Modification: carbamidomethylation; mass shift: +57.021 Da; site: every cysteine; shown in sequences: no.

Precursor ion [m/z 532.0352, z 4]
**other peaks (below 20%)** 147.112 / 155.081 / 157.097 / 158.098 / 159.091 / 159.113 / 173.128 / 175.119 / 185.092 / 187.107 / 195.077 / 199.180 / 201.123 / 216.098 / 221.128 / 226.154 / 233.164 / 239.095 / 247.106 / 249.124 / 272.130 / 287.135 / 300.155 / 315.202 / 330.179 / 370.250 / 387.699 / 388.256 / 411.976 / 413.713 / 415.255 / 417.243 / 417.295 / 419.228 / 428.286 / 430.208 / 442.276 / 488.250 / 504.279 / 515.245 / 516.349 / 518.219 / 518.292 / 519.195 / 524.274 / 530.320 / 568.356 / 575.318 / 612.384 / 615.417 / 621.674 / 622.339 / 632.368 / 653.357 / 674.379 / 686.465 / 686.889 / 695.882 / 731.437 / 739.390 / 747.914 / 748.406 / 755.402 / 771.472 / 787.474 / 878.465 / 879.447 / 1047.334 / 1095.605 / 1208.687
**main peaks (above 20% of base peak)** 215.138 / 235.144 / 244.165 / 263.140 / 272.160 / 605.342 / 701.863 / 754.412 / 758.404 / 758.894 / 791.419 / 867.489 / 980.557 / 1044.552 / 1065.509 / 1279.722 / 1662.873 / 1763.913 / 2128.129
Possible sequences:
1. VYVTFLNDKDEDAVKAGIK - 0.99
Molecular formula: C96H153N23O31 | Mass error: +0.7 ppm | Share of listed intensity explained: 29% | Backbone bonds with an ion: 11 of 18 | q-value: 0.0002 | Observed mass: 2124.112 Da | Residues whose order the peaks leave open: V1-Y2, N7-D12, G17-I18
Interpreted peaks: 147.112: y1, 159.113: y3++, 388.256: y4, 516.349: y5, 615.417: y6, 686.465: y7, 701.863: y13++, 758.404: y14++, 1662.873: y15, 1763.913: y16, 621.674: y17+++, 263.140: b2, 235.144: a2

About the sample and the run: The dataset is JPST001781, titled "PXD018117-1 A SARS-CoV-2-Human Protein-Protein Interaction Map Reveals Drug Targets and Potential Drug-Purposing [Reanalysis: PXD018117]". Proteins were digested with trypsin. Mass spectrometer used: Q Exactive Plus.